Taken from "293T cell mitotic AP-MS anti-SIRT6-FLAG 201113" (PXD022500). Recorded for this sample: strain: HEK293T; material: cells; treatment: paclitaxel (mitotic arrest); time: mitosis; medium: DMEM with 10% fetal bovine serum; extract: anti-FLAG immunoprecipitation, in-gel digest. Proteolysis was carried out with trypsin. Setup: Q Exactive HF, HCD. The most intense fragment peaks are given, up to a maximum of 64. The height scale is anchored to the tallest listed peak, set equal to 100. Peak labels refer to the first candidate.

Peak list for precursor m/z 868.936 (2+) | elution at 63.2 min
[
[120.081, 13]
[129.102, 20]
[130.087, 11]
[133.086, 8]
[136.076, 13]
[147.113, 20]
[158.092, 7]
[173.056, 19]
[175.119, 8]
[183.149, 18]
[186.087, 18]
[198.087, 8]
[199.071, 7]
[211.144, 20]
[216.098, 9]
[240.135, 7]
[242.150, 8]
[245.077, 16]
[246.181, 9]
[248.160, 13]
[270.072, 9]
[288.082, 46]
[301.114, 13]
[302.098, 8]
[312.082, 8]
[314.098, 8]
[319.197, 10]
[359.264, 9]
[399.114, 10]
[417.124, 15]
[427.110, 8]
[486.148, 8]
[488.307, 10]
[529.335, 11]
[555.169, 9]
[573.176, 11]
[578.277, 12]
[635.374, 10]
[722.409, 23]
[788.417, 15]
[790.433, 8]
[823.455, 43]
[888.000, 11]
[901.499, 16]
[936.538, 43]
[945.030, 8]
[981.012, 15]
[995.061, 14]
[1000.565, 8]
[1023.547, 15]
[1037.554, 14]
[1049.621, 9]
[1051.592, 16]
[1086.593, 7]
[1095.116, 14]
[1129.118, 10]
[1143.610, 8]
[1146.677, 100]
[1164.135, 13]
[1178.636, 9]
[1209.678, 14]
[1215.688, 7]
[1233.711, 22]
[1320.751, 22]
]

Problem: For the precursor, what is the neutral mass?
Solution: 1735.857 Da, where the mass equals 2 times (m/z − 1.00728).

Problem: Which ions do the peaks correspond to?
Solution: 147.11 is y1 +K, 246.18 is y2 +V, 359.26 is y3 +L, 488.31 is y4 +E, 635.37 is y5 +F, 722.41 is y6 +S, 823.46 is y7 +T, 936.54 is y8 +L, 1049.62 is y9 +I, 1146.68 is y10 +P, 1233.71 is y11 +S, 1320.75 is y12 +S, 173.06 is b2 +DG, 288.08 is b3 +D, 417.12 is b4 +E, 129.10 is y1-H2O, 130.09 is y1-NH3, 1215.69 is y11-H2O, 270.07 is b3-H2O, 399.11 is b4-H2O, 486.15 is b5-H2O, 573.18 is b6-H2O, 183.15 is internal PI-CO, 211.14 is internal PI, 245.08 is internal DE, 302.10 is internal GDE, 120.08 is F immonium

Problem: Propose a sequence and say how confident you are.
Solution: DGDESSPILTSFELVK (confident, 99%)